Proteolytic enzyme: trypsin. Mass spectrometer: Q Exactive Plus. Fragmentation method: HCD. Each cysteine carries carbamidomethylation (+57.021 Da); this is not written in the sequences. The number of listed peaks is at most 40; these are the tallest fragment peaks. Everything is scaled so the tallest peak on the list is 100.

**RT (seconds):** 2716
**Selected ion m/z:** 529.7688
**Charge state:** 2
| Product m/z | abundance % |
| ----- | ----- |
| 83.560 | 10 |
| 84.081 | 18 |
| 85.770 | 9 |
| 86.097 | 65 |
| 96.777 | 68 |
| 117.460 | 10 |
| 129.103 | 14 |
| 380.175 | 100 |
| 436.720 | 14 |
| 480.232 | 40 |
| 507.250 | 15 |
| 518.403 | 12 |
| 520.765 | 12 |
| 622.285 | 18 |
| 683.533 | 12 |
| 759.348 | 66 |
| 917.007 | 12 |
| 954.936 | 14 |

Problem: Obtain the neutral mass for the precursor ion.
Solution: 1057.523 Da, from (m/z − 1.00728) × 2.

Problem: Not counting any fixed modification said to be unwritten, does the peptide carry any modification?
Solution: Negative.

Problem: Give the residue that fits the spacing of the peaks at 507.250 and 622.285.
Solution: They sit 115.035 apart, and that matches aspartate (D) (residue mass 115.027).

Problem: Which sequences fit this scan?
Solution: {"VSIHDICSK": 0.99}

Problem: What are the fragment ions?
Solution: y4 507.250 | y5 622.285 | y6 759.348 | y6^2 380.175 | y7^2 436.720 | y8^2 480.232 | y1-H2O 129.103 | parent-H2O^2 520.765 | immonium K-NH3 84.081 | immonium L/I 86.097

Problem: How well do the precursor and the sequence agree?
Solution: Compared with the calculated m/z (529.7686), the error amounts to +0.4 ppm.